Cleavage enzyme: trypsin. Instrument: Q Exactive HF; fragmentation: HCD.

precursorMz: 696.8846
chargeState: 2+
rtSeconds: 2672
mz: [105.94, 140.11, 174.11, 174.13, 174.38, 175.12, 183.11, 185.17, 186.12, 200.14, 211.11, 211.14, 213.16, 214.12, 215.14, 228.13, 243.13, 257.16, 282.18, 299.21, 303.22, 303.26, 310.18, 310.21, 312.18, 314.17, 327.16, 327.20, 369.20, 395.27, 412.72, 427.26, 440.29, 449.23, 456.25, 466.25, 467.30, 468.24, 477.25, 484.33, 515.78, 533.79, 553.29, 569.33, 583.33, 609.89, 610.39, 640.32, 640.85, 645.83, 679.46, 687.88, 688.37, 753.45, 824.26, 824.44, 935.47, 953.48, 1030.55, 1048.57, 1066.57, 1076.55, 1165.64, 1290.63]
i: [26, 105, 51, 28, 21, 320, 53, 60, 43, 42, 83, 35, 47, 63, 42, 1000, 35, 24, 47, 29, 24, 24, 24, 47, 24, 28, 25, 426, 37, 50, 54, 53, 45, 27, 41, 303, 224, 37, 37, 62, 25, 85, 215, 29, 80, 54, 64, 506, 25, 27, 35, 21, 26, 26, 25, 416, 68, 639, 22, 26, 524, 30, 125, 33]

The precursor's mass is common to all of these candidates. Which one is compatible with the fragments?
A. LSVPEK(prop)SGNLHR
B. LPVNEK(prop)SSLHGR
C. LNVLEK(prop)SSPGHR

LNVLEK(prop)SSPGHR, listed as C. Matched b and y ions: 2 for A, 7 for B and 19 for C.

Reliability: 0.90
Peak labels: 228.13 (b2), 953.48 (y8), 1066.57 (y9), 640.32 (y6), 327.20 (b3), 824.44 (y7), 175.12 (y1), 466.25 (y4), 553.29 (y5), 1165.64 (y10), 533.79 (y9++), 211.11 (b2-NH3), 583.33 (y10++), 935.47 (y8-H2O), 214.12 (NV internal), 185.17 (VL-CO internal), 412.72 (y7++), 427.26 (LEK(prop) internal), 213.16 (VL internal), 440.29 (b4), 186.12 (NV-CO internal), 200.14 (a2), 215.14 (LE-CO internal), 456.25 (NVLE internal), 477.25 (y8++), 369.20 (y3), 468.24 (y8-H2O++), 243.13 (LE internal), 569.33 (b5), 299.21 (a3), 314.17 (EK(prop) internal), 449.23 (y4-NH3), 753.45 (b6), 688.37 (p-NH3++), 312.18 (y2), 310.18 (b3-NH3), 687.88 (p-H2O++)